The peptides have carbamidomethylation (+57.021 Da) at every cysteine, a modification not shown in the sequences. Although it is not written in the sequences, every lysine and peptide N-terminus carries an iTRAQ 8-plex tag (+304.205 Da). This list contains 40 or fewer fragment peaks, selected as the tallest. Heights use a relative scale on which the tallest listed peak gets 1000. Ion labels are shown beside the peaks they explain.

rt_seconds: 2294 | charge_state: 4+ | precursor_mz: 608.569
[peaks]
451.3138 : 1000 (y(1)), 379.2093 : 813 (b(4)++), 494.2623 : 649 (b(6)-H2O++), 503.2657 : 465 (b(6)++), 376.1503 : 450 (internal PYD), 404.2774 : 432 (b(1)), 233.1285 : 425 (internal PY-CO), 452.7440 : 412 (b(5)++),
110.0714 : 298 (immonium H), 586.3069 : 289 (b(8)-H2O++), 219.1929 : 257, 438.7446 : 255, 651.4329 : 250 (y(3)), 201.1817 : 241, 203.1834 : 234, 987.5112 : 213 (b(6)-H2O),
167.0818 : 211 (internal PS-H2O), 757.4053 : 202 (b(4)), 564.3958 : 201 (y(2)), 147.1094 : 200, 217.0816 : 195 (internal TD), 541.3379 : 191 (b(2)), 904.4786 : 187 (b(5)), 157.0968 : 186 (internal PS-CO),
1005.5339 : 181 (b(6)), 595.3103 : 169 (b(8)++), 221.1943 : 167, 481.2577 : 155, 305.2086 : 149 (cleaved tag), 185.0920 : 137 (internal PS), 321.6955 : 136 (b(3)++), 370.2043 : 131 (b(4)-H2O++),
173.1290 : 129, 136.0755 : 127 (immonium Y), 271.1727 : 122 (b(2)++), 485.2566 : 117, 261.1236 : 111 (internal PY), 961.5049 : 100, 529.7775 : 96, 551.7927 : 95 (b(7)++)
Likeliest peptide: VHTDFTPSPYDTDSLK (0.99)
Cleavages seen: 11 of 15; Measured neutral mass: 2430.247 Da

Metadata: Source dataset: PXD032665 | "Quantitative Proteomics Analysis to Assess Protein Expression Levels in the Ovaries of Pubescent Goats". Sample from Capra hircus. Recorded for this sample: strain: Anhui white goat; material: ovary; itraq mix: prepubertal and pubertal ovaries. The proteins underwent trypsin digestion. Instrument for these spectra: Q Exactive HF.